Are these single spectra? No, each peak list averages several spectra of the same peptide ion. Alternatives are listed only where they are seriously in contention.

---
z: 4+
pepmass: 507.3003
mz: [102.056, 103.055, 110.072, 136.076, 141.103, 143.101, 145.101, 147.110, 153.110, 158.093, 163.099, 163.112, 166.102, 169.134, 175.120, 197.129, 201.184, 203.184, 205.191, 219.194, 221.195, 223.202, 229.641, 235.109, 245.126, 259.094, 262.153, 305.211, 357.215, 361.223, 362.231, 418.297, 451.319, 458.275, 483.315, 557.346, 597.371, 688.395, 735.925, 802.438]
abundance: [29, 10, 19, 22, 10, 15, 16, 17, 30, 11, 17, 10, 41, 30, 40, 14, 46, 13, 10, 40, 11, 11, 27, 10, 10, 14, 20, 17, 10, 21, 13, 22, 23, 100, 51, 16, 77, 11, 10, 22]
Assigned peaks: {"175.120": "y1", "262.153": "y2", "361.223": "y3", "458.275": "y4", "229.641": "y4++", "557.346": "y5", "418.297": "b1", "483.315": "b3++", "597.371": "b5++", "158.093": "y1-NH3", "245.126": "y2-NH3", "169.134": "int(VP-CO)", "197.129": "int(VP)", "102.056": "imm E", "305.211": "whole tag"}
Best hit: (+304.21)-LK(+304.21)DLDFEVPVSR (secure, 99%)
Mods: an iTRAQ 8-plex tag on the N-terminus and an iTRAQ 8-plex tag on K2
Elemental formula: C78[13C]14H152N22[15N]2O26
Calculated mass: 2025.1720 Da
Intensity explained: 52%
Bond coverage: 8 of 11
Protein: Transcriptional regulatory protein YpdB (ypdB, P0AE39)
Species: Escherichia coli
Order not shown by the fragments: K2-D3, L4-D5, F6-E7

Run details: Derived from Escherichia coli. Fragmented using HCD.